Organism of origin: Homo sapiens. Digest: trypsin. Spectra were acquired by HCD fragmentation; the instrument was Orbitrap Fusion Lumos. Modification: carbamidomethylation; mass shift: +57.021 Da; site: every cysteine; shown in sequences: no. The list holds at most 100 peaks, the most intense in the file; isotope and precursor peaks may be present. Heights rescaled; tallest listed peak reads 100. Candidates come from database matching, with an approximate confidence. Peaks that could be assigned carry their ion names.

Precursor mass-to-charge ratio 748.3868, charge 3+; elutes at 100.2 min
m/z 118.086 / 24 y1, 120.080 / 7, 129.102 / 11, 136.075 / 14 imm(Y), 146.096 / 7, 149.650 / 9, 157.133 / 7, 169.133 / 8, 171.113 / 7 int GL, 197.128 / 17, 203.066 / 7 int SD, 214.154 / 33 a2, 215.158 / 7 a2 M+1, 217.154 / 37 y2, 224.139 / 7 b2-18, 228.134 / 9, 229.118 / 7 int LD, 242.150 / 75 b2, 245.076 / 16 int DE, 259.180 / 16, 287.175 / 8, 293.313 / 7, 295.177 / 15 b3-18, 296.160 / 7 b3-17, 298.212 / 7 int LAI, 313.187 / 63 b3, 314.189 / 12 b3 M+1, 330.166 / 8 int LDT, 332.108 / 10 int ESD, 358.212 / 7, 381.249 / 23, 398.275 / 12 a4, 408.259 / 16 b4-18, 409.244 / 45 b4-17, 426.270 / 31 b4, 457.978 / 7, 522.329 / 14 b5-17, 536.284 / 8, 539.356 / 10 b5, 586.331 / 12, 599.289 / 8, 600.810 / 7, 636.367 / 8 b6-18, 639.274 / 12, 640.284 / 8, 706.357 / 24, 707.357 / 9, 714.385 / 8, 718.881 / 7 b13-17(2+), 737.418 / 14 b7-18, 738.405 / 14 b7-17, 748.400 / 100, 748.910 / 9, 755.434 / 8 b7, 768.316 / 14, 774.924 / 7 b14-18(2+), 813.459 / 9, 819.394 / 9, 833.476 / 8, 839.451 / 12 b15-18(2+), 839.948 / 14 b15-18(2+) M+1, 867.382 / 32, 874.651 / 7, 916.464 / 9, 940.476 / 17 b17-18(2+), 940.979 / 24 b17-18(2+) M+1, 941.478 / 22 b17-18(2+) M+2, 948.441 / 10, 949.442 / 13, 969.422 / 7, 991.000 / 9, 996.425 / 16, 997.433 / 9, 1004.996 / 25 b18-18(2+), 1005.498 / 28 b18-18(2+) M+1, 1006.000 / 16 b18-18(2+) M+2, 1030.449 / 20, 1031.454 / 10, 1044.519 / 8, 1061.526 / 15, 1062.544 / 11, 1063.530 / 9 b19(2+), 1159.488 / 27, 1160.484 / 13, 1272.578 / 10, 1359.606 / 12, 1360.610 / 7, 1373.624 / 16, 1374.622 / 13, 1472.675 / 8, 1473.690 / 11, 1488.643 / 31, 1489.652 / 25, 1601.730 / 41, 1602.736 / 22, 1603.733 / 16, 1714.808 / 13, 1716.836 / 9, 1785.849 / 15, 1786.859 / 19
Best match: QLAILDTLYEVHGLESDEVV, strong, 90%
Intensity explained: 45%; Bonds covered: 7 of 19; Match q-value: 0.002; Taxon: Homo sapiens; Neutral mass: 2242.139 Da